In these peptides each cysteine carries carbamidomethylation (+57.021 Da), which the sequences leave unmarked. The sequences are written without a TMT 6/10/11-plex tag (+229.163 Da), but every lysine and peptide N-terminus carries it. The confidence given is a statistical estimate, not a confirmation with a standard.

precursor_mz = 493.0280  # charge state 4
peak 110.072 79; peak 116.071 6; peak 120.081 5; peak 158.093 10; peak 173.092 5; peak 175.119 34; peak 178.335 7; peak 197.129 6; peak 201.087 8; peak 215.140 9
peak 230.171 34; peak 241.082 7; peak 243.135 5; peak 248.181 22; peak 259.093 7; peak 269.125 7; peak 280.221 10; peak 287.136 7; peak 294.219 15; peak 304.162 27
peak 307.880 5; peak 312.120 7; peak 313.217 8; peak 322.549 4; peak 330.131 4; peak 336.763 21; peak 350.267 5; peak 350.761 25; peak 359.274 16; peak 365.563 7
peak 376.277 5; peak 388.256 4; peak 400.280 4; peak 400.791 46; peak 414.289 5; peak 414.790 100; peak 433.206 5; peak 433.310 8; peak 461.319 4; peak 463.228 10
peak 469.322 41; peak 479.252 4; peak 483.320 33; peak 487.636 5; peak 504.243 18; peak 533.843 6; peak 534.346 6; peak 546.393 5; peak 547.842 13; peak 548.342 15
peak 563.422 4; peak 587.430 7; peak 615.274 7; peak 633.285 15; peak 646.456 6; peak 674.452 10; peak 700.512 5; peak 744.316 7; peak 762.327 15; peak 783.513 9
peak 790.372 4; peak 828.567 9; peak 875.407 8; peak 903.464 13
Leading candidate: KLQHELEEAEER
Confidence: 0.99
Modified residues: only the fixed ones
Molecular formula: C79[13C]8H143N21[15N]2O28
Theoretical neutral mass: 1968.0682 Da
Precursor error: +7.5 ppm
Matched intensity: 64%
Neutral mass: 1968.083 Da
Order taken from the database: none
Peaks accounted for: 175.119 = y1; 304.162 = y2; 433.206 = y3; 504.243 = y4; 633.285 = y5; 762.327 = y6; 875.407 = y7; 587.430 = b1; 294.219 = b1(2+); 700.512 = b2; 350.761 = b2(2+); 828.567 = b3; 414.790 = b3(2+); 483.320 = b4(2+); 322.549 = b4(3+); 547.842 = b5(2+); 365.563 = b5(3+); 158.093 = y1-17; 287.136 = y2-17; 615.274 = y5-18; 744.316 = y6-18; 173.092 = internal-EA-28; 201.087 = internal-EA; 215.140 = internal-EL-28; 241.082 = internal-EE-18; 243.135 = internal-EL; 259.093 = internal-EE; 312.120 = internal-EEA-18; 330.131 = internal-EEA; 110.072 = imm H; 230.171 = intact tag; 548.342 = b5(2+) isotope

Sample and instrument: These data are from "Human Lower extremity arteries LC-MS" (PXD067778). Sample source (organism): Homo sapiens. Experimental condition: material: lower extremity artery. The proteins were cleaved with trypsin. Setup: TripleTOF 5600, HCD.